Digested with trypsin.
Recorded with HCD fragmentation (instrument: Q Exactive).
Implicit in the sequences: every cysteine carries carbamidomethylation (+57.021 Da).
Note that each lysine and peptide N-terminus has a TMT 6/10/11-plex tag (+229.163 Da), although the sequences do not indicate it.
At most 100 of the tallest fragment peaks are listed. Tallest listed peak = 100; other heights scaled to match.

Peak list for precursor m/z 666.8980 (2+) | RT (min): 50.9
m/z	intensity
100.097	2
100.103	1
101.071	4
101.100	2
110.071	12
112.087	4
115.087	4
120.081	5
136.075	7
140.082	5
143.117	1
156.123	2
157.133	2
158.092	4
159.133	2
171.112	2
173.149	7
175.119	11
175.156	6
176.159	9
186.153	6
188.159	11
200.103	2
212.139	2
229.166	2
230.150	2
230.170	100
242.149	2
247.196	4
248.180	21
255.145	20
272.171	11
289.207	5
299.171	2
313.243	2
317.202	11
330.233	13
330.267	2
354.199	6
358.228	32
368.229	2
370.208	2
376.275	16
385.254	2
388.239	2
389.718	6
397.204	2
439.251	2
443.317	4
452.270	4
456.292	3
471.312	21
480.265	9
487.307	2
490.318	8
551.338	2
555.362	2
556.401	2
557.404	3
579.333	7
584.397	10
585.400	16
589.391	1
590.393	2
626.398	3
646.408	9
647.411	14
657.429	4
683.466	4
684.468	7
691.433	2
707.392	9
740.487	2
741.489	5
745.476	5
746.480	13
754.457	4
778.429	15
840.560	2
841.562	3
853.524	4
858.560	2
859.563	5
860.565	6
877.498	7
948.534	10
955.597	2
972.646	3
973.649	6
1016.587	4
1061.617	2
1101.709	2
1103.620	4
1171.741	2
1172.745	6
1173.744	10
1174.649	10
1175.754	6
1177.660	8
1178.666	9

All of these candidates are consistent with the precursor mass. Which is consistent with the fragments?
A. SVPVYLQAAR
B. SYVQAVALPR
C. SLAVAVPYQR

Pick B, SYVQAVALPR.

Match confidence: 99%
Annotation: 230.17 [intact tag], 255.15 [y2-NH3], 778.43 [b5], 317.20 [b1], 175.12 [y1], 272.17 [y2], 948.53 [b7], 707.39 [b4], 480.27 [b2], 579.33 [b3], 136.08 [imm(Y)], 877.50 [b6], 289.21 [a1], 112.09 [imm(R-NH3)], 754.46 [y7], 158.09 [y1-NH3], 853.52 [y8], 101.07 [imm(Q)], 1016.59 [y9], 452.27 [a2], 626.40 [y6], 456.29 [y4], 1061.62 [b8], 242.15 [internal AVA], 551.34 [a3], 368.23 [y3-NH3], 299.17 [internal VQA], 385.25 [y3], 555.36 [y5], 370.21 [internal QAVA]